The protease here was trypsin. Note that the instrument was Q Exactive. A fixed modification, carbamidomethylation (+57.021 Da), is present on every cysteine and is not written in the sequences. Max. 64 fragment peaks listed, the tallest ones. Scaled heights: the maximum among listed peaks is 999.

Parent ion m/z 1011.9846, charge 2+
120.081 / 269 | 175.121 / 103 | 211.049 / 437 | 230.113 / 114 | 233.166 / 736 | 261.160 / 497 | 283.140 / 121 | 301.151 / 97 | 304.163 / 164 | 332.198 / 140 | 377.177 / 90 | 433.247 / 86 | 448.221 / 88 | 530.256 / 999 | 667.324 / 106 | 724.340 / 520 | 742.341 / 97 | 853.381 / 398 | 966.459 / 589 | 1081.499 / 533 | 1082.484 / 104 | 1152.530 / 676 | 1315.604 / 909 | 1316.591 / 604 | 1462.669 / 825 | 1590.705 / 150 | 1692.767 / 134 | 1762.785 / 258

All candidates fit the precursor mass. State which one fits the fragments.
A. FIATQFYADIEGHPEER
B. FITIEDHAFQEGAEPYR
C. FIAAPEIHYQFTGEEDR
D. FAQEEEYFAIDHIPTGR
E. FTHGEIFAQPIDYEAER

Answer: A
For the b and y ions, the match counts are 16 for A, 3 for B, 5 for C, 1 for D and 2 for E.

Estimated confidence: 0.99
Peak annotations: 175.121 -> y1 | 304.163 -> y2 | 530.256 -> y4 | 667.324 -> y5 | 724.340 -> y6 | 853.381 -> y7 | 966.459 -> y8 | 1081.499 -> y9 | 1152.530 -> y10 | 1315.604 -> y11 | 1462.669 -> y12 | 1590.705 -> y13 | 1762.785 -> y15 | 261.160 -> b2 | 332.198 -> b3 | 433.247 -> b4 | 233.166 -> a2 | 230.113 -> int. TQ | 283.140 -> int. ATQ-H2O | 301.151 -> int. ATQ | 448.221 -> int. ATQF | 120.081 -> Imm-F